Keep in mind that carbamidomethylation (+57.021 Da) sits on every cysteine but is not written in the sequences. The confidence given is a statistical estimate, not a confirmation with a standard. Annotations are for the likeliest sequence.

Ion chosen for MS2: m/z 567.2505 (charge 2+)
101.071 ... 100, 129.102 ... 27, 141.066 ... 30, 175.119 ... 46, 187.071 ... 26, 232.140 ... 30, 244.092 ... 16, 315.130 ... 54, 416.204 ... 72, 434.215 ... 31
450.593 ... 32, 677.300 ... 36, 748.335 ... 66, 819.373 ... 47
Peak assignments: {"175.119": "y1", "232.140": "y2", "434.215": "y3", "677.300": "y5", "748.335": "y6", "819.373": "y7", "187.071": "b2", "315.130": "b3", "416.204": "y3-H2O", "244.092": "internal-DQ", "101.071": "imm(Q)"}
Call: ADQAANEW[+15.9949]GR, good
PTMs: oxidation on W8
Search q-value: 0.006
Neutral mass: 1132.486 Da
Order taken from the database: A1-D2, N6-E7

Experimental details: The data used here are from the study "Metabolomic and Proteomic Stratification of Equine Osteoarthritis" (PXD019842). The biological material was derived from Equus caballus. Synovial fluid from horses with varying osteoarthritis severity was analysed by label-free proteomics, both native and after ProteoMiner depletion. The study aims to find protein markers that stratify osteoarthritis severity. The sample: material: synovial fluid; extract: ProteoMiner depleted. Digestion of the proteins employed trypsin. Analysis was carried out on Q Exactive.